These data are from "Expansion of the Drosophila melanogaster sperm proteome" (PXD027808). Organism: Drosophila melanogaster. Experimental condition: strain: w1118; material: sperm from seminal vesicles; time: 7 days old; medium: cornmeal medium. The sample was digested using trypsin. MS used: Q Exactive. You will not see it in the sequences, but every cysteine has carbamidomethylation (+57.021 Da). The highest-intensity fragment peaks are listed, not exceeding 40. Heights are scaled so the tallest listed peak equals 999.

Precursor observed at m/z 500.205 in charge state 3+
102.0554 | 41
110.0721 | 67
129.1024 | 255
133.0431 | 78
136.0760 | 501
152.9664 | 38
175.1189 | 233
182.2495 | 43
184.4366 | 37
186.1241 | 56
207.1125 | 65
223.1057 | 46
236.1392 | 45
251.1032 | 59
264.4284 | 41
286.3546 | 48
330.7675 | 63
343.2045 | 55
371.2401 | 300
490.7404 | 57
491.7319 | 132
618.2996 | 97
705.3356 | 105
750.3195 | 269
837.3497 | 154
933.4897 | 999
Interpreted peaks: 133.04 imm. C(cam), 175.12 y1, 186.12 b2, 371.24 y3, 618.30 y5, 705.34 y6
Peptide: GKGACCCSSCPVR - 0.90
Mods: only the fixed ones | Elemental formula: C55H95N21O20S4 | Calculated mass: 1497.5945 Da | Explained intensity: 22% | Backbone bonds with an ion: 5 of 12 | Measured neutral mass: 1497.593 Da